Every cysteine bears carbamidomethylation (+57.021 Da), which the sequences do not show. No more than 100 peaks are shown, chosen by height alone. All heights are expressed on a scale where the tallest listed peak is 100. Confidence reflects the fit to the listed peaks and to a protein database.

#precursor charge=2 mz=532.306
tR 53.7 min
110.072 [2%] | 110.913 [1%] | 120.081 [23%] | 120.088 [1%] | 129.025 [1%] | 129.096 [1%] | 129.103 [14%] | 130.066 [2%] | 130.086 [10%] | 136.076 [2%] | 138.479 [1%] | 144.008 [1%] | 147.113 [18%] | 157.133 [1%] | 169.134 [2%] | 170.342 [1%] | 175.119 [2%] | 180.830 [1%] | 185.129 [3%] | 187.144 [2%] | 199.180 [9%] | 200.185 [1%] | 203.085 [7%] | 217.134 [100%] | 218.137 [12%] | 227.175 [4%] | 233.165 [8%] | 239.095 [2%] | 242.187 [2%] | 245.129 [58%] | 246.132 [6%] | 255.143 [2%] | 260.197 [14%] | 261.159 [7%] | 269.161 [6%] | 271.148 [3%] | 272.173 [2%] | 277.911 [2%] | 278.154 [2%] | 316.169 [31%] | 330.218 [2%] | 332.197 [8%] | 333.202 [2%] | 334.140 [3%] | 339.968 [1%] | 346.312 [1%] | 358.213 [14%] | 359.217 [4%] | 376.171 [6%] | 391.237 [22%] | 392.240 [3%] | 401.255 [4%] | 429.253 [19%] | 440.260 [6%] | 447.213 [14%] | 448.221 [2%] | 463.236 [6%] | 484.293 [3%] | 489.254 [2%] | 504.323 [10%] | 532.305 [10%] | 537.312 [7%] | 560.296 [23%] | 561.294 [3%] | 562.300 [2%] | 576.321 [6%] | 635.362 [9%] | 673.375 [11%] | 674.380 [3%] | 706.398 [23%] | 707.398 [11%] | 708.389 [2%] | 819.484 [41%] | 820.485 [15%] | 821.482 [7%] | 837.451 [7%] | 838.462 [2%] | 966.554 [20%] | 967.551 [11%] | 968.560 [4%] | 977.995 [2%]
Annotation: 120.081 immonium F | 129.103 y1-18 | 130.086 y1-17 | 147.113 y1 | 157.133 LA-28 internal | 185.129 LA internal | 203.085 AM internal | 217.134 a2 | 218.137 a2+i | 233.165 FL-28 internal | 242.187 y2-18 | 245.129 b2 | 246.132 b2+i | 260.197 y2 | 261.159 FL internal | 316.169 LAM internal | 330.218 a3 | 332.197 FLA internal | 333.202 FLA internal+i | 358.213 b3 | 359.217 b3+i | 376.171 MIM internal | 391.237 y3 | 392.240 y3+i | 401.255 a4 | 429.253 b4 | 447.213 AMIM internal | 463.236 FLAM internal | 489.254 MIML internal | 504.323 y4 | 532.305 prec^2 | 560.296 b5 | 561.294 b5+i | 562.300 b5+2i | 635.362 y5 | 673.375 b6 | 674.380 b6+i | 706.398 y6 | 707.398 y6+i | 819.484 y7 | 820.485 y7+i | 821.482 y7+2i | 966.554 y8 | 967.551 y8+i | 968.560 y8+2i
Suggested sequence: PFLAMIMLK - 99%
Elemental formula: C51H86N10O10S2
Theoretical neutral mass: 1062.5970 Da
Share of listed intensity explained: 86%
Backbone bonds with an ion: 8 of 8
From protein: FAS-associated factor 2 (FAF2, Q96CS3)
Residues: 231-239
Taxon: Homo sapiens
Stretches of unproven order: none

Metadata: Species sampled: Homo sapiens. Fragment ions were generated by HCD.